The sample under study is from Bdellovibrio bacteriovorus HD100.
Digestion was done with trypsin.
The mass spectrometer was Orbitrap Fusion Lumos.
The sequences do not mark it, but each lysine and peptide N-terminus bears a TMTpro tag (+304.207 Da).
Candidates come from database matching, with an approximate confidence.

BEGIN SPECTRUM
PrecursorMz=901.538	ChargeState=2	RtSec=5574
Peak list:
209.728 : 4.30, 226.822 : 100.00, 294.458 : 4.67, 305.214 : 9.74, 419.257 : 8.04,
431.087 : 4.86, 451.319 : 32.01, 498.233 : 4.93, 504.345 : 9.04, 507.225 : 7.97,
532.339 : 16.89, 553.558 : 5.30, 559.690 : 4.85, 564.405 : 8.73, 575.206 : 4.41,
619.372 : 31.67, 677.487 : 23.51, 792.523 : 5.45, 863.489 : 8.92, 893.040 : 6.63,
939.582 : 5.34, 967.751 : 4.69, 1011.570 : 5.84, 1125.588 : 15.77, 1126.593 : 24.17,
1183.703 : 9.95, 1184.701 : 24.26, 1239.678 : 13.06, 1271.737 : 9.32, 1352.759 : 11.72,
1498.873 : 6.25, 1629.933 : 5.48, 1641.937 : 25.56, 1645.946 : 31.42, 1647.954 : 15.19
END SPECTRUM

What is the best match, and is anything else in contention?
#1 GGLSPFFDLLK, probability 99%

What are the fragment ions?
305.21 = tag ion, 419.26 = b2+, 451.32 = y1+, 504.35 = a3+, 507.23 = PFFD internal, 532.34 = b3+, 564.41 = y2+, 619.37 = b4+, 677.49 = y3+, 863.49 = b6+, 939.58 = y5+, 1125.59 = b8+, 1183.70 = y7+

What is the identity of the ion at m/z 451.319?
What appears at m/z 451.319 is y1+, namely the last residue (K), charge 1+.

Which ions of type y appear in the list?
y1, y2, y3, y5 and y7.